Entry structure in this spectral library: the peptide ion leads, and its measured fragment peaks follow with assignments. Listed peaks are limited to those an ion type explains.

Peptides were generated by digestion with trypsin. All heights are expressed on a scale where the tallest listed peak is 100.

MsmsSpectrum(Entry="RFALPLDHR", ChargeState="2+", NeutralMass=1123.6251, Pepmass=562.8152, peakList={110.071: (1, "imm(H)"), 157.108: (2, "y1-H2O"), 294.171: (6, "y2-H2O"), 295.154: (3, "y2-NH3"), 312.179: (53, "y2"), 326.169: (1, "int PLD"), 358.191: (2, "b3-NH3"), 460.307: (2, "a4"), 471.262: (2, "b4-NH3"), 488.293: (3, "b4"), 553.805: (5, "p-H2O++"), 637.341: (3, "y5"), 670.448: (2, "a6"), 681.406: (2, "b6-NH3"), 698.442: (3, "b6"), 796.437: (15, "b7-NH3"), 813.467: (100, "b7"), 950.531: (6, "b8"), 968.542: (5, "y8")})
ID confidence: 0.99